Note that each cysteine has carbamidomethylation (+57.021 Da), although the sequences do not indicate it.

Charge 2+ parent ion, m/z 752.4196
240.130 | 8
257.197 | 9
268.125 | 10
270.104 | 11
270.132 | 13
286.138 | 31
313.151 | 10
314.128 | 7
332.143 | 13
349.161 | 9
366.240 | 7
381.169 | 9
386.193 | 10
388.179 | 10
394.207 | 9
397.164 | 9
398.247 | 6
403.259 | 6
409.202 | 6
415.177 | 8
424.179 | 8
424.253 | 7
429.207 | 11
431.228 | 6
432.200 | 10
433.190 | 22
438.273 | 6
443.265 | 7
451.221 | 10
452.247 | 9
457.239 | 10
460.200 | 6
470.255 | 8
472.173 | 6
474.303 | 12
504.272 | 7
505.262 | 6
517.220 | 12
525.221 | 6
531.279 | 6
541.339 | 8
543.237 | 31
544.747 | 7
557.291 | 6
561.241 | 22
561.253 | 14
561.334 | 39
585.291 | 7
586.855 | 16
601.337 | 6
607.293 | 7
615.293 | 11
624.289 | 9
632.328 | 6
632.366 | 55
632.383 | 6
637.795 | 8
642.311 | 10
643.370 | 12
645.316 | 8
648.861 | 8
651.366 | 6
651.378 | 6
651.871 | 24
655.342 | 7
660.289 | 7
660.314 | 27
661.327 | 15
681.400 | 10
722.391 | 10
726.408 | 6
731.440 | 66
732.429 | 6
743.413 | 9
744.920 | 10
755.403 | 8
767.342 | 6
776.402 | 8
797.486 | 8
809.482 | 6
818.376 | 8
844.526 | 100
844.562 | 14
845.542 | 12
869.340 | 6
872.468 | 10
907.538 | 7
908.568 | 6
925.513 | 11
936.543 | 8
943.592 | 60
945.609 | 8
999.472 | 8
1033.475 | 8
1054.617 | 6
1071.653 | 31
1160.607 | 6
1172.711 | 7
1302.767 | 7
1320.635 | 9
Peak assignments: 403.26: y3, 474.30: y4, 561.33: y5, 632.37: y6, 731.44: y7, 844.53: y8, 943.59: y9, 1071.65: y10, 1172.71: y11, 586.86: y11^2, 651.38: y12^2, 332.14: b3, 433.19: b4, 561.25: b5, 660.31: b6, 872.47: b8, 257.20: y2-H2O, 1054.62: y10-NH3, 314.13: b3-H2O, 415.18: b4-H2O, 543.24: b5-H2O, 642.31: b6-H2O, 755.40: b7-H2O, 925.51: b9-H2O, 632.33: a6, 743.41: parent-H2O^2, 460.20: internal TETQ
Hits: {"TTETQVLVASAQKK": "very strong, 99%"}
Modified residues: none
Monoisotopic mass: 1502.8304 Da
Error: -3.8 ppm
Backbone bonds with an ion: 10 of 13
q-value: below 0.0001
Taxon: Mus musculus
Residues the ladder does not order: Q12-K14

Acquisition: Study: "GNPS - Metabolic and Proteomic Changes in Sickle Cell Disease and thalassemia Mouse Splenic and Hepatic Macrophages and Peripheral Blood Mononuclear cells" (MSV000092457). The biological source of the sample is Mus musculus. Experimental condition: material: spleen macrophages; health: beta-thalassemia; genotype: Hbbth3/+ (heterozygous beta1/beta2 globin deletion). Enzyme used for proteolysis: trypsin. Instrument: timsTOF Pro 2.